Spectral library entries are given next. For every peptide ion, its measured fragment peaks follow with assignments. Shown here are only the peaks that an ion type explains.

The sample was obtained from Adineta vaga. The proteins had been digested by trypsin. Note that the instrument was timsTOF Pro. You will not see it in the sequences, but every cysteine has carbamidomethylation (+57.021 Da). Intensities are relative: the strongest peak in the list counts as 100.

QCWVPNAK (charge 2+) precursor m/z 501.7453
212.105 5 int(PN)
218.152 5 y(2)
271.085 3 b(2)-H2O
272.071 5 b(2)-NH3
283.139 5 int(PNA)
289.095 3 b(2)
311.173 2 int(VPN)
332.192 9 y(3)
412.221 5 y(4)-NH3
429.246 100 y(4)
457.168 9 b(3)-H2O
458.150 11 b(3)-NH3
475.180 7 b(3)
492.741 13 precursor-H2O 2+
528.315 35 y(5)
556.234 26 b(4)-H2O
557.221 4 b(4)-NH3
574.242 3 b(4)
714.395 18 y(6)
767.331 9 b(6)-H2O
857.405 4 y(7)-NH3
874.427 7 y(7)
P(correct): 0.99

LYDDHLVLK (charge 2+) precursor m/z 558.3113
249.159 21 a(2)
277.154 10 b(2)
279.097 5 int(YD)
305.209 5 y(5) 2+
359.266 8 y(3)
366.176 11 int(DHL)
368.122 26 int(DDH)
472.346 8 y(4)
481.208 48 int(DDHL)
531.185 25 int(YDDH)
609.408 20 y(5)
616.273 31 a(5)
626.253 5 b(5)-H2O
644.267 61 b(5)
706.419 4 y(6)-H2O
724.436 54 y(6)
729.356 23 a(6)
757.355 38 b(6)
828.422 9 a(7)
839.463 100 y(7)
856.420 56 b(7)
969.508 13 b(8)
1002.526 74 y(8)
P(correct): 0.99

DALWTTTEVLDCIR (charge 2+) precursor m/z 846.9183
300.156 30 b(3)
448.232 31 y(3)
458.239 15 a(4)
486.234 32 b(4)
563.260 36 y(4)
587.282 25 b(5)
670.322 27 b(6)-H2O
676.345 53 y(5)
697.349 17 y(11) 2+
775.415 52 y(6)
837.912 22 precursor-H2O 2+
904.451 49 y(7)
1005.503 65 y(8)
1106.546 81 y(9)
1189.581 17 y(10)-H2O
1207.602 100 y(10)
1375.659 29 y(11)-H2O
1393.674 16 y(11)
1488.752 27 y(12)-H2O
1692.831 27 precursor
P(correct): 0.99